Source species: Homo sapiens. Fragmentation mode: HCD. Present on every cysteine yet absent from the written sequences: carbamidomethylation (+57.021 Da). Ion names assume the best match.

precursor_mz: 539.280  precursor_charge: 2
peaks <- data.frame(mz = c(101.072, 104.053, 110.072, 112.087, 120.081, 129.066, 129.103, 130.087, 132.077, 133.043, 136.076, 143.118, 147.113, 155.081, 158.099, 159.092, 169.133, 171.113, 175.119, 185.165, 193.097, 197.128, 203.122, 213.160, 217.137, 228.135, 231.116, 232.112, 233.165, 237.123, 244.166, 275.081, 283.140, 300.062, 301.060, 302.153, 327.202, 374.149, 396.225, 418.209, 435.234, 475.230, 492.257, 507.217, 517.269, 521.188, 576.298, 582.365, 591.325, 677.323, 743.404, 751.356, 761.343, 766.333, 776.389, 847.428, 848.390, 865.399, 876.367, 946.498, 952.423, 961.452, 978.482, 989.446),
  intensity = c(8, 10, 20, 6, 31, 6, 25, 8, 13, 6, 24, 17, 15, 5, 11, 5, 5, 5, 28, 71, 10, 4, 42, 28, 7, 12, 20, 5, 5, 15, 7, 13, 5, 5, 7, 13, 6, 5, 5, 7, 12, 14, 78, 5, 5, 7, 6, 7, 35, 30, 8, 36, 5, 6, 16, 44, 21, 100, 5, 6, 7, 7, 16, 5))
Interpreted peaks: y1 +R 175.119 | y3 +PY 435.234 | y4 +G 492.257 | y5 +V 591.325 | y6 +C 751.356 | y7 +N 865.399 | y8 +L 978.482 | b2 +VL 213.160 | b3 +N 327.202 | y3-NH3 418.209 | y4-NH3 475.230 | y8-NH3 961.452 | a2 185.165 | GP internal 155.081 | LN internal 228.135 | NC internal 275.081 | NCV internal 374.149 | immonium R-NH3 112.087 | immonium C(cam) 133.043 | immonium Y 136.076
Possible sequences:
1. VLNCVGPYR (99%)
Chemical formula: C47H76N14O13S; Share of listed intensity explained: 50%; Cleavages seen: 7 of 8; From protein: Saccharopine dehydrogenase-like oxidoreductase (SCCPDH, Q8NBX0); Neutral mass: 1076.545 Da